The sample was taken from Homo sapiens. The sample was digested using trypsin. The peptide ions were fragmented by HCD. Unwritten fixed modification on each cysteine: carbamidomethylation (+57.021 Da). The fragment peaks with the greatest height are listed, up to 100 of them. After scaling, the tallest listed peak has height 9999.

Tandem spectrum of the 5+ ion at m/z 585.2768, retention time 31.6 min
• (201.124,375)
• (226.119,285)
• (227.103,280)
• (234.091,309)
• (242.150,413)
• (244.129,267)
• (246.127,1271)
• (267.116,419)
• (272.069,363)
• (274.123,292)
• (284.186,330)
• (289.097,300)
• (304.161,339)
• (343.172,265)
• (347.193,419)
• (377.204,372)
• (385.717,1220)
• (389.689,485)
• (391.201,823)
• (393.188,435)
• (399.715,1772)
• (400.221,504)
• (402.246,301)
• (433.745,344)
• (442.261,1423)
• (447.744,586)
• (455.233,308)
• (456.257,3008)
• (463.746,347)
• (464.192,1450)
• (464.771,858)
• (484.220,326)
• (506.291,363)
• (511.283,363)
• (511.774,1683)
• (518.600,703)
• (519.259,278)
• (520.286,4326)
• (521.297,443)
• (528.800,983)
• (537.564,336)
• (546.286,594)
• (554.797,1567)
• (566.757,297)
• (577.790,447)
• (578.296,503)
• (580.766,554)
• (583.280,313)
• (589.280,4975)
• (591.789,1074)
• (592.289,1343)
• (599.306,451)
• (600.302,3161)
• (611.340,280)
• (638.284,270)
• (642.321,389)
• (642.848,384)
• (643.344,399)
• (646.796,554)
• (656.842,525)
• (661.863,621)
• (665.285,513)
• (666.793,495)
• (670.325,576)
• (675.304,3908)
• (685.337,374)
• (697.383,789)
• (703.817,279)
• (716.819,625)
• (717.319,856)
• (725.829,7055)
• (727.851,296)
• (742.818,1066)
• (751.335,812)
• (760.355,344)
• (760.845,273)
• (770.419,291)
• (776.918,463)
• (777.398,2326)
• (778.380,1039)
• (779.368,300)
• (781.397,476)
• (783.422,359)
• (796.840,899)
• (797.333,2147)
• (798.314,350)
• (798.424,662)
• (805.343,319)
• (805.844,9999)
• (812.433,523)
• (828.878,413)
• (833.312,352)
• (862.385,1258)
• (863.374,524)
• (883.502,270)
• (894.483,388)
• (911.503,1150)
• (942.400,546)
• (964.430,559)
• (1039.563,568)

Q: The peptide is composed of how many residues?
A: Number of residues: 24.

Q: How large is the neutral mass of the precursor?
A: Taking the proton mass 1.00728 off the m/z and then multiplying by 5 gives 2921.348 Da.

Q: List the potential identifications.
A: KDNRGNLLQCICTGN(deam)GRGEWKCER
Estimated probability: 99%

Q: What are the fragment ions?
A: y13^2+ at 805.844; y12^2+ at 725.829; y9^2+ at 589.280; b9^2+ at 520.286; y11^2+ at 675.304; b10^2+ at 600.302; b8^2+ at 456.257; y13-NH3^2+ at 797.333; b7^2+ at 399.715; b9-NH3^2+ at 511.774; y3 at 464.192; y4 at 592.289; internal CI-CO at 246.127; y14^2+ at 862.385; b8 at 911.503; b10-NH3^2+ at 591.789; y13-H2O^2+ at 796.840; y12-NH3^2+ at 717.319; b7-NH3^2+ at 391.201; b7 at 798.424; y12-H2O^2+ at 716.819; b8-NH3^2+ at 447.744; b9 at 1039.563; y7 at 964.430; y9-NH3^2+ at 580.766; y10^2+ at 646.796; y15^2+ at 942.400; b11^2+ at 656.842; y11-NH3^2+ at 666.793; y5^2+ at 389.689; b7-NH3 at 781.397; y9^3+ at 393.188; b9^3+ at 347.193; internal LQ at 242.150; b8-NH3 at 894.483; b6 at 685.337; b9-H2O^2+ at 511.283; y5-H2O at 760.355; y2 at 304.161; y13^3+ at 537.564; y12^3+ at 484.220; internal QC at 289.097; b12-H2O^2+ at 727.851; internal CI at 274.123; b2-H2O at 226.119; b2-NH3 at 227.103; y10-NH3^2+ at 638.284; b2 at 244.129; b6^2+ at 343.172

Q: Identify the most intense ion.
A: For m/z 805.844, the assignment is y13^2+: the last 13 residues (CTGNGRGEWKCER), charge 2+.

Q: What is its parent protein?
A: Fibronectin (FN1, P02751), residues 249 to 272.